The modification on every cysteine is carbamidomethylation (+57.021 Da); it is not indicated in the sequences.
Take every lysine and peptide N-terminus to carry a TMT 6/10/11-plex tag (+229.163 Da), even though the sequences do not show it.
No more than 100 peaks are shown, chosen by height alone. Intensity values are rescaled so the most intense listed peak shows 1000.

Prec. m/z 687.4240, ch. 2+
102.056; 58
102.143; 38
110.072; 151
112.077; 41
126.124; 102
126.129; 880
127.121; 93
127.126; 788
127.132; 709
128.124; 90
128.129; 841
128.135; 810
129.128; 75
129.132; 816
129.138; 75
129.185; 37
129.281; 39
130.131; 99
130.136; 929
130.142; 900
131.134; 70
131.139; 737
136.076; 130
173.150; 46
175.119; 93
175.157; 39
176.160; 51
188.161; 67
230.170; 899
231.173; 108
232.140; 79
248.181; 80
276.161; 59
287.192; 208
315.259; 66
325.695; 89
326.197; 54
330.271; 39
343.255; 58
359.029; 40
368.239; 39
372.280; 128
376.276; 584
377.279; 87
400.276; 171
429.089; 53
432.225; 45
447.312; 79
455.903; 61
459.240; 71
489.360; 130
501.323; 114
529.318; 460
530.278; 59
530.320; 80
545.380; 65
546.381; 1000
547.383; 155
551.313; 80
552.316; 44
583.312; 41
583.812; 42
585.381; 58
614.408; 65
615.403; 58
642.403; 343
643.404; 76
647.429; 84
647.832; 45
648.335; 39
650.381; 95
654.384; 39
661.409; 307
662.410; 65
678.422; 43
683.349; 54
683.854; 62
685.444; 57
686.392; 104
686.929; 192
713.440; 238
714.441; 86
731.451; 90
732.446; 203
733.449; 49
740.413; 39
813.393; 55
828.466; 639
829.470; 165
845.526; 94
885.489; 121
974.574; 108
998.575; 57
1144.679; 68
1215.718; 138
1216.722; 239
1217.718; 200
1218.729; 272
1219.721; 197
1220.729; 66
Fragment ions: y1 (376.276) | y3 (546.381) | y4 (647.429) | y6 (845.526) | y7 (974.574) | b2 (400.276) | b3 (529.318) | b6 (828.466) | b8 (998.575) | a2 (372.280) | a3 (501.323) | precursor-H2O++ (678.422) | Imm-E (102.056) | tag ion (230.170) | reporter ion (126.124) | reporter ion (126.129) | reporter ion (127.121) | reporter ion (127.126) | reporter ion (127.132) | reporter ion (128.124) | reporter ion (128.129) | reporter ion (128.135) | reporter ion (129.128) | reporter ion (129.132) | reporter ion (129.138) | reporter ion (130.131) | reporter ion (130.136) | reporter ion (130.142) | reporter ion (131.134) | reporter ion (131.139) | tag ion 13C (231.173) | y1 13C (377.279) | b3 13C (530.320) | y3 13C (547.383) | b6 13C (829.470)
Top candidate: VAETPTAVK, 0.50; something unlisted, 0.50

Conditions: Sample species: Rattus norvegicus. Experimental condition: strain: INS-1E; material: cell lysate; medium: Krebs-Ringer bicarbonate HEPES buffer; multiplexed conditions: high glucose 16.7 mM and low glucose 2.5 mM at 5, 30 and 60 min. Proteins were subjected to digestion with trypsin. Tandem mass spectra were obtained on LTQ Orbitrap Elite.